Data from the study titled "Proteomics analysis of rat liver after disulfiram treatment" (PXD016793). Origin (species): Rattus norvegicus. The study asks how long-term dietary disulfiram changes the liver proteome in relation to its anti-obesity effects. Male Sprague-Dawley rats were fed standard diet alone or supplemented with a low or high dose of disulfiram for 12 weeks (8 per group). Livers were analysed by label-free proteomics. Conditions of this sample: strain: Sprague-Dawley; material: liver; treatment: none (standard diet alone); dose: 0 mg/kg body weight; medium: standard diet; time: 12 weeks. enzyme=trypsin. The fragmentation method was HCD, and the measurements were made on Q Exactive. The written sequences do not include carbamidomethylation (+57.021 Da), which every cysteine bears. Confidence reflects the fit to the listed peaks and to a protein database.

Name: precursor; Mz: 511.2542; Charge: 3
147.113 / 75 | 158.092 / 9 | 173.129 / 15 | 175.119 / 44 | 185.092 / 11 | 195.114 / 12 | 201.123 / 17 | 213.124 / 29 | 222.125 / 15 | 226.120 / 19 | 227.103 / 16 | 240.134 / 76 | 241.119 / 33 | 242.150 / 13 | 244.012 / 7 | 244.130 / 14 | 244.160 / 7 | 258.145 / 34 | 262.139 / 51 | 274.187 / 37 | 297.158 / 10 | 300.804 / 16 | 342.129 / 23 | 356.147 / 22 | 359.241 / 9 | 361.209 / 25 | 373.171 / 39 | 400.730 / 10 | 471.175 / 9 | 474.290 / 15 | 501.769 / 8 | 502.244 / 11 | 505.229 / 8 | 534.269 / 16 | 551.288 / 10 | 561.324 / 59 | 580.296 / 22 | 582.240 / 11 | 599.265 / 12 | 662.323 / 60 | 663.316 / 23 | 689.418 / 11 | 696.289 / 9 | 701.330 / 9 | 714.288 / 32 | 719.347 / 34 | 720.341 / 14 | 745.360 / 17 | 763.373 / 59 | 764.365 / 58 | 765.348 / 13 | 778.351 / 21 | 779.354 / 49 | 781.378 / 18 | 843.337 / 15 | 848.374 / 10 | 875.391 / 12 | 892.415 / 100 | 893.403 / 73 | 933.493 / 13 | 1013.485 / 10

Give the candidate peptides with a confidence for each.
{"KEDPEDEKSLVDK": 0.99}

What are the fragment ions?
147.113 = y1, 262.139 = y2, 361.209 = y3, 474.290 = y4, 561.324 = y5, 689.418 = y6, 933.493 = y8, 580.296 = y10^2, 258.145 = b2, 373.171 = b3, 599.265 = b5, 714.288 = b6, 843.337 = b7, 244.130 = y2-18, 400.730 = y7-18^2, 240.134 = b2-18, 241.119 = b2-17, 356.147 = b3-17, 227.103 = b4-17^2, 582.240 = b5-17, 696.289 = b6-18, 342.129 = internal-EDP, 471.175 = internal-EDPE

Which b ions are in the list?
b2, b3, b5, b6 and b7.

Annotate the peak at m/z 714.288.
m/z 714.288: b6, the first 6 residues (KEDPED), charge 1+.